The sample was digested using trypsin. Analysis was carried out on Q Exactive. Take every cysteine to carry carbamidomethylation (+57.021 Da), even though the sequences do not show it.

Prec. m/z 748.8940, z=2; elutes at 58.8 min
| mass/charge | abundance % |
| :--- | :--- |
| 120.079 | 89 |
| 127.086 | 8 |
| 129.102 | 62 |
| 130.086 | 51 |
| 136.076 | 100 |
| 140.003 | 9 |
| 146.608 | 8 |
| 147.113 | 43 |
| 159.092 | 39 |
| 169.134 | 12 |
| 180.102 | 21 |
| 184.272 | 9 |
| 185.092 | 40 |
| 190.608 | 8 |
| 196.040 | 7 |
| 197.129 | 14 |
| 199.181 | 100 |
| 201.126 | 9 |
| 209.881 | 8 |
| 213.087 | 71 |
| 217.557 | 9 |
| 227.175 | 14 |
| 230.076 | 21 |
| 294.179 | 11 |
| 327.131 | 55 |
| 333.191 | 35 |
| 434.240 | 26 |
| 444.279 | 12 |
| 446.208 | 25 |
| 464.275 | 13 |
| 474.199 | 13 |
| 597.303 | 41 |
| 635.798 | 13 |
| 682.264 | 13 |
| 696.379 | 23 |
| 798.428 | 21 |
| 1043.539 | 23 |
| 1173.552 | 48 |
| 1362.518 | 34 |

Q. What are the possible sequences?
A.
* ILPDNFTVYTWK (99%)

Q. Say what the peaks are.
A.
* 120.08 = immonium F
* 129.10 = y(1)-H2O
* 130.09 = y(1)-NH3
* 136.08 = immonium Y
* 147.11 = y(1)
* 159.09 = immonium W
* 185.09 = internal-PD-CO
* 199.18 = a(2)
* 213.09 = internal-PD
* 227.18 = b(2)
* 230.08 = internal-DN
* 327.13 = internal-PDN
* 333.19 = y(2)
* 434.24 = y(3)
* 474.20 = internal-PDNF
* 597.30 = y(4)
* 635.80 = y(10)^2+
* 696.38 = y(5)
* 1173.55 = y(9)

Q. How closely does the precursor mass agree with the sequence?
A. The calculated m/z is 748.8928, so the error is +1.6 ppm.

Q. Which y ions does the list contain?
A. y1, y2, y3, y4, y5, y9 and y10.